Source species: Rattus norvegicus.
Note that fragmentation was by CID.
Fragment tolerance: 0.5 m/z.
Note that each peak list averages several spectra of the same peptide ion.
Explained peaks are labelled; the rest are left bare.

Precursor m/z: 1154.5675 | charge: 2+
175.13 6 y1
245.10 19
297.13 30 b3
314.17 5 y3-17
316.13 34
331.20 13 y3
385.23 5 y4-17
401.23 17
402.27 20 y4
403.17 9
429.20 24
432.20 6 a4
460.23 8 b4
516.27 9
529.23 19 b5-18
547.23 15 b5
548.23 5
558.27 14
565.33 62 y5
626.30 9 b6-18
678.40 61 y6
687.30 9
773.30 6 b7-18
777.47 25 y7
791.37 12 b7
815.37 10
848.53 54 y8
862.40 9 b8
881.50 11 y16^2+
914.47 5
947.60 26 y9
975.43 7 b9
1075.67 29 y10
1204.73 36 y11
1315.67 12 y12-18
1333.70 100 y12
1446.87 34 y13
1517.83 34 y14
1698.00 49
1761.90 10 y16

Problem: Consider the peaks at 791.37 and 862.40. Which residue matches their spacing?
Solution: Delta = 71.03; match: alanine (A) (residue mass 71.04).

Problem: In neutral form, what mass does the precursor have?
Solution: First m/z − 1.00728, then × 2: 2307.120 Da.

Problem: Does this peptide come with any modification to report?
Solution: Yes, the following: cyclisation to pyroglutamate on Q1 and oxidation on M7.

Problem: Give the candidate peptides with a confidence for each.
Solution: Q[Gln->pyro-Glu]GQYSPM[Oxidation]AIEEQVAVIYAGVR (prob. 99%)

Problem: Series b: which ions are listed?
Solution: b3, b4, b5, b7, b8 and b9.

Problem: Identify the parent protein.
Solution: ATP synthase F(1) complex subunit alpha, mitochondrial (Atp5f1a, P15999), residues 473 to 493.

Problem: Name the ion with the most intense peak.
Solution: m/z 1333.70 is assigned as y12, that is, the last 12 residues (EEQVAVIYAGVR), charge 1+.

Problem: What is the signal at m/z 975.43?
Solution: You are looking at b9 at m/z 975.43, which corresponds to the first 9 residues (QGQYSPMAI), charge 1+.